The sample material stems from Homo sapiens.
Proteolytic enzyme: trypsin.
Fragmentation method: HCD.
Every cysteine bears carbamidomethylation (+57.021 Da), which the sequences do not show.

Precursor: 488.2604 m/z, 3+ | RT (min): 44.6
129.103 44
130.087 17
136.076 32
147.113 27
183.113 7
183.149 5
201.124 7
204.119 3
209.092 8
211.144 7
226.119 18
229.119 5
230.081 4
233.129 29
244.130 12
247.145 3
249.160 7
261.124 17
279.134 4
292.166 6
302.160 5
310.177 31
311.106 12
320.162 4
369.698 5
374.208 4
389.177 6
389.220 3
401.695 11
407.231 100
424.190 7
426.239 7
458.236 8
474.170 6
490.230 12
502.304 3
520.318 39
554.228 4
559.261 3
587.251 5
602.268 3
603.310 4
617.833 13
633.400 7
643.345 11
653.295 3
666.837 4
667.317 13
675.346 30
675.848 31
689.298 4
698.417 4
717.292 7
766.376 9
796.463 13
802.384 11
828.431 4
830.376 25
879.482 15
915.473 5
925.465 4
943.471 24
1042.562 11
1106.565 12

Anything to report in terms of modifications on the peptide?
Yes, as follows: oxidation on M5.

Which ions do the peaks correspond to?
| m/z | ion |
|---|---|
| 129.103 | y1-H2O |
| 130.087 | y1-NH3 |
| 136.076 | imm Y |
| 147.113 | y1 |
| 183.149 | internal-LP-CO |
| 201.124 | a2 |
| 204.119 | y3 2+ |
| 211.144 | internal-LP |
| 229.119 | b2 |
| 233.129 | internal-PY-CO |
| 244.130 | internal-DK |
| 261.124 | internal-PY |
| 292.166 | y2-H2O |
| 310.177 | y2 |
| 311.106 | internal-YM[Oxidation] |
| 374.208 | internal-LPY |
| 389.220 | y3-H2O |
| 407.231 | y3 |
| 424.190 | internal-M[Oxidation]YI |
| 474.170 | internal-YM[Oxidation]Y |
| 502.304 | y4-H2O |
| 520.318 | y4 |
| 554.228 | internal-DKYM[Oxidation] |
| 602.268 | internal-KYM[Oxidation]Y |
| 617.833 | y9 2+ |
| 633.400 | y5 |
| 643.345 | y10-CH4SO 2+ |
| 666.837 | y10-NH3 2+ |
| 667.317 | b5 |
| 675.346 | y10 2+ |
| 675.848 | y10 2+ M+1 |
| 766.376 | b6-CH4SO |
| 796.463 | y6 |
| 802.384 | a6 |
| 830.376 | b6 |
| 915.473 | a7 |
| 943.471 | b7 |
| 1042.562 | y8-CH4SO |
| 1106.565 | y8 |

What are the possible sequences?
LDKYM[Oxidation]YILPYK
ID confidence: very strong

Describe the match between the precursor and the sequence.
The theoretical value, m/z 488.2599, yields a relative error of +1.1 ppm.

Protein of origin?
Beta-1,4-galactosyltransferase 6 (B4GALT6, Q9UBX8), residues 253 to 263.

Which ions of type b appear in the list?
b2, b5, b6 and b7.